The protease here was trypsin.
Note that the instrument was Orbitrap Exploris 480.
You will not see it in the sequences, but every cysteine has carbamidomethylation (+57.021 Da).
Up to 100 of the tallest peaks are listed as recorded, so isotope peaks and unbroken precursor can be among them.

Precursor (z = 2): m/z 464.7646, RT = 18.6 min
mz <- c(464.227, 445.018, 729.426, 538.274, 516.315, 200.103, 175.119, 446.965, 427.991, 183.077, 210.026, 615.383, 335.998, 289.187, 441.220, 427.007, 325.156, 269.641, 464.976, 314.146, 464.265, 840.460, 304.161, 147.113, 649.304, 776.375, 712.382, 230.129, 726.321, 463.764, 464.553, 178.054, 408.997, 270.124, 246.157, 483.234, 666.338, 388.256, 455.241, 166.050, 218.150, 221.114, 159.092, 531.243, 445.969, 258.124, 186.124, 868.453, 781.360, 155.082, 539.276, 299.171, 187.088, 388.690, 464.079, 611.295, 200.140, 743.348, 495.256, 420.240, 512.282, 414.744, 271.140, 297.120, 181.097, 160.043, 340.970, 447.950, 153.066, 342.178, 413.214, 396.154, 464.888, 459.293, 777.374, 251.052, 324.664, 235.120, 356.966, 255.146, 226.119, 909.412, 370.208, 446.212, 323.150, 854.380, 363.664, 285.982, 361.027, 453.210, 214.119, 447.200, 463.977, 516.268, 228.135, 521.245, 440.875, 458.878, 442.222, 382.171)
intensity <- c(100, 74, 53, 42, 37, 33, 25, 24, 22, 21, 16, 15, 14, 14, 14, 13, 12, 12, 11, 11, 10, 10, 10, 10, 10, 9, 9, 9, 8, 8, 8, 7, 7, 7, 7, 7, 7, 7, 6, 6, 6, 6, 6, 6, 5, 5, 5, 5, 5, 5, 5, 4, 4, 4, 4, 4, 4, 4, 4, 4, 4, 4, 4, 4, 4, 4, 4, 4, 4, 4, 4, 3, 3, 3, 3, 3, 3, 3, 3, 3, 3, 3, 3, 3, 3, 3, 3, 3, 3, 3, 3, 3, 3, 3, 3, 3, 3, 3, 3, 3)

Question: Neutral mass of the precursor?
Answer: Evaluating 2 × (m/z − 1.00728) gives 927.515 Da.

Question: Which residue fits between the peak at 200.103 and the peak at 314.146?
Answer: Difference 114.043, in line with asparagine (N) (residue mass 114.043).

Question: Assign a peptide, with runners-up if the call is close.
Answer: AQNVGAVAAK (99%)

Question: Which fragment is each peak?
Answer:
147.113 → y1
183.077 → b2-NH3
200.103 → b2
200.140 → y2-H2O
218.150 → y2
228.135 → int(VGA)
271.140 → int(NVG)
289.187 → y3
297.120 → b3-NH3
299.171 → int(GAVA)
314.146 → b3
342.178 → int(QNV)
388.256 → y4
413.214 → b4
453.210 → b5-NH3
459.293 → y5
516.315 → y6
615.383 → y7
729.426 → y8
840.460 → y9-NH3

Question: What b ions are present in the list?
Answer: b2, b3 and b4.

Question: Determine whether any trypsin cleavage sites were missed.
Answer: No site was missed.

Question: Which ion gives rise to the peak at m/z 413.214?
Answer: At m/z 413.214 the ion is b4, which denotes the first 4 residues (AQNV), charge 1+.